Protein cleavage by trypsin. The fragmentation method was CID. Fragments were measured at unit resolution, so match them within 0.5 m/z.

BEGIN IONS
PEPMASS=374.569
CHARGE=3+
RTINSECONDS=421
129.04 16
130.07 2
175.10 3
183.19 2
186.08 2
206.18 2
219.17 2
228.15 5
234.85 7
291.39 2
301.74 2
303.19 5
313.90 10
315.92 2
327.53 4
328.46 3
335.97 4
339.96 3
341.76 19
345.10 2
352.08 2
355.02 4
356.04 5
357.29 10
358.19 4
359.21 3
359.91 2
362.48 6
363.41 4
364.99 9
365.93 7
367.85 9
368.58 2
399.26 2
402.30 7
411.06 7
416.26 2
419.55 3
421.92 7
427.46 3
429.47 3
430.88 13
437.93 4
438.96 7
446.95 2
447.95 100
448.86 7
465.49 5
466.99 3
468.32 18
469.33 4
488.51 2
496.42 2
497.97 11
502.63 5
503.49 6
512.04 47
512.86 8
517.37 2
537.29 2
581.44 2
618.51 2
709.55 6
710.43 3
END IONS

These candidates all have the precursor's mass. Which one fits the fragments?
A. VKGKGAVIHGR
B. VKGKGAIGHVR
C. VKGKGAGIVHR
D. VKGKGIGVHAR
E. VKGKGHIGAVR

Choose B, VKGKGAIGHVR. Count of matched b and y ions: 9 for A, 15 for B, 12 for C, 8 for D and 9 for E.

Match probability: 0.99
Annotated peaks: [(175.10, "y_1"), (228.15, "b_2"), (291.39, "y_5(2+)"), (341.76, "y_10(3+)"), (447.95, "y_9(2+)"), (468.32, "y_4"), (469.33, "y_4+i"), (512.04, "y_10(2+)"), (709.55, "y_7"), (710.43, "y_7+i")]